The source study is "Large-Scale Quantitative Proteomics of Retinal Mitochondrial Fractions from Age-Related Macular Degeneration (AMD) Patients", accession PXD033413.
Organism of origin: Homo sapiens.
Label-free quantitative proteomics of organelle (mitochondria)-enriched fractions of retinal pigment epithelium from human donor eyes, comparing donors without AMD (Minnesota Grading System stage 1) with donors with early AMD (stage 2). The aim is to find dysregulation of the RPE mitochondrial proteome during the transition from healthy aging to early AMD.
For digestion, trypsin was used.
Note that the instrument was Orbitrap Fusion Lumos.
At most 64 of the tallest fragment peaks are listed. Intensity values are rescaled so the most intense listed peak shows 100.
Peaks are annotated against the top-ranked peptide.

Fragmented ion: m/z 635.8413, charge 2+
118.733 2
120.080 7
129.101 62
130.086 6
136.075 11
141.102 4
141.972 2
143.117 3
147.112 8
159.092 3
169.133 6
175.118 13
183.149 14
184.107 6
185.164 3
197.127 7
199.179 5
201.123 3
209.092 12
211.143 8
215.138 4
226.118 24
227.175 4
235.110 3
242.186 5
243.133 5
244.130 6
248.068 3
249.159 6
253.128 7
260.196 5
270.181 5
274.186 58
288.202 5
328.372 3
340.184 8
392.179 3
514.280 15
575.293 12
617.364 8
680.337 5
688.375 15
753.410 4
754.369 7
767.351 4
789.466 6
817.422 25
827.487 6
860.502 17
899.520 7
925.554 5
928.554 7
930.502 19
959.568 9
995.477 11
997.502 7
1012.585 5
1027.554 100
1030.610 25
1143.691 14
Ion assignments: {"175.118": "y1", "274.186": "y2", "575.293": "y4", "688.375": "y5", "817.422": "y6", "930.502": "y7", "1027.554": "y8", "514.280": "y8²⁺", "244.130": "b2", "997.502": "b8", "226.118": "b2-H2O", "340.184": "b6-NH3²⁺", "183.149": "internal-PL-CO", "211.143": "internal-PL", "215.138": "internal-LE-CO", "243.133": "internal-LE", "159.092": "immonium W"}
Possible peptides:
#1 DKPLELWDVR - confident
Modifications: none
Calculated mass: 1269.6717 Da
Share of listed intensity explained: 50%
Measured neutral mass: 1269.668 Da
Residues whose order the peaks leave open: D1-K2, W7-D8
Likely co-fragmented peptide: KLAVASVTEILK (2+), giving y1 147.112, b2 242.186, y2 260.196, y7 789.466, y8 860.502, b9 899.520, y9 959.568, y10 1030.610, y11 1143.691